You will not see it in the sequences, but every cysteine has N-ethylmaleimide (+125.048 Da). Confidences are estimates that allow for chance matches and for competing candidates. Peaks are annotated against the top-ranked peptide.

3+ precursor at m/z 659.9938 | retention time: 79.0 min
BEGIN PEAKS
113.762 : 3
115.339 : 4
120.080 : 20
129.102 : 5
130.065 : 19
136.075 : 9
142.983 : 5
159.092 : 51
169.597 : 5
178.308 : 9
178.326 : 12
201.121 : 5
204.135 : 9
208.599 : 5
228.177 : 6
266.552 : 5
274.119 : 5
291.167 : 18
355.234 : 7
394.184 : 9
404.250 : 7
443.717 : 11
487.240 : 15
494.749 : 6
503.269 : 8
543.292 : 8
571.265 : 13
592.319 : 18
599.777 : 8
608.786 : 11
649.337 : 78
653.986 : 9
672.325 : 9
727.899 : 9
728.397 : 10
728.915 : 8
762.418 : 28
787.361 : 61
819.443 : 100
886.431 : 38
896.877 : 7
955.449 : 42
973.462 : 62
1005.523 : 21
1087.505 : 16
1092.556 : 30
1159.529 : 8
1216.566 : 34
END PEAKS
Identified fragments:
204.135: y(2)+
291.167: y(3)+
404.250: y(4)+
592.319: y(6)+
649.337: y(7)+
762.418: y(8)+
819.443: y(9)+
1005.523: y(10)+
503.269: y(10)++
1092.556: y(11)+
543.292: b(5)+
787.361: b(7)+
394.184: b(7)++
886.431: b(8)+
443.717: b(8)++
973.462: b(9)+
487.240: b(9)++
1216.566: b(11)+
608.786: b(11)++
129.102: y(1)-H2O+
494.749: y(10)-NH3++
955.449: b(9)-H2O+
571.265: b(10)-H2O++
599.777: b(11)-H2O++
274.119: int(SW)
159.092: immonium W
Likeliest peptide: RGESLEDVSWGLGGMLSGK (confidence 99%)
Mods: none | Chemical formula: C84H136N24O29S | Monoisotopic mass: 1976.9626 Da | Bond coverage: 11 of 18 | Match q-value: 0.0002 | Order not fixed by the main ion series: R1-L5, E6-D7, G14-M15, G18-K19

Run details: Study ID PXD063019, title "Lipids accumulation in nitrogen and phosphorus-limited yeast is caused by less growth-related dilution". Organisms in this study: Yarrowia lipolytica and Rhodotorula toruloides. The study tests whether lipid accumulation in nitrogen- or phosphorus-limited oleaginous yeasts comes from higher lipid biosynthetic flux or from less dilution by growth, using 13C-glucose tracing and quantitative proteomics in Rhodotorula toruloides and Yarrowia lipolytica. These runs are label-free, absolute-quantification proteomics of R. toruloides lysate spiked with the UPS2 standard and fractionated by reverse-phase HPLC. Recorded for this sample: strain: IFO0880; material: cells; method: label-free data-dependent acquisition, Orbitrap Fusion Lumos. Proteins were digested with trypsin. Method used for fragmentation: HCD.